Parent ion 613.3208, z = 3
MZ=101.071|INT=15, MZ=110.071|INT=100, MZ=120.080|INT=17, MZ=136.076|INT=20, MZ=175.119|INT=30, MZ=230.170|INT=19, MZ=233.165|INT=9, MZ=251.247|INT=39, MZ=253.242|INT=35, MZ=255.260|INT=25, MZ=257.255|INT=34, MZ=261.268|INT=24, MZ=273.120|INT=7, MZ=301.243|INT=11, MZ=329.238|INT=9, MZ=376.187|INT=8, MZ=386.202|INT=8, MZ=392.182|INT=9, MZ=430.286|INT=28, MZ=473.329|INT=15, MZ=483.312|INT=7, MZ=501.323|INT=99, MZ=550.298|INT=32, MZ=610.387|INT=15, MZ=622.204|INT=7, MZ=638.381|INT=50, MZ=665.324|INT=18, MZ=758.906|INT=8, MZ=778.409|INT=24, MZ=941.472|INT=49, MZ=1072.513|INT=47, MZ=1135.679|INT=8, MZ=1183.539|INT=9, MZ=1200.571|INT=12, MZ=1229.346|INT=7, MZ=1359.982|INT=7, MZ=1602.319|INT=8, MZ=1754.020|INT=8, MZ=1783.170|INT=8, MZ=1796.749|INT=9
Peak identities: y1+ +R at 175.12, y4+ +FLD at 550.30, y5+ +D at 665.32, y6+ +L at 778.41, y7+ +Y at 941.47, y8+ +M at 1072.51, y9+ +Q at 1200.57, b1+ +[TMT6plex]-V at 329.24, b2+ +T at 430.29, b3+ +A at 501.32, b4+ +H at 638.38, y2-NH3+ at 273.12, y3-NH3+ at 386.20, y9-NH3+ at 1183.54, b3-H2O+ at 483.31, a1+ at 301.24, a3+ at 473.33, a4+ at 610.39, int(LDF) at 376.19, int(YLD) at 392.18, imm. Q at 101.07, imm. H at 110.07, imm. F at 120.08, imm. Y at 136.08, whole tag at 230.17
Suggested sequence: [TMT6plex]-VTAHQMYLDFLDR (prob. 0.99)
Formula: C80[13C]4H129N20[15N]O23S
Calculated mass: 1836.9395 Da
Backbone bonds with an ion: 10 of 12
Organism: Mytilus galloprovincialis

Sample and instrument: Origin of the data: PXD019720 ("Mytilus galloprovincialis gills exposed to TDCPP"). Sampled organism(s): Mytilus galloprovincialis. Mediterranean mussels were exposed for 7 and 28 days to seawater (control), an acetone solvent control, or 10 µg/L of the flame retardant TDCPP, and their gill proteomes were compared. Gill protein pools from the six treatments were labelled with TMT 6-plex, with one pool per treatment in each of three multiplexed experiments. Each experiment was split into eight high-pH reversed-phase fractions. Sample details: run type: fraction series; material: gills; mixed conditions: control, solvent control (acetone) and TDCPP 10 µg/L at 7 and 28 days; extract: high pH reversed-phase peptide fraction; fraction: fraction 6. enzyme=trypsin. Which instrument? LTQ Orbitrap Elite.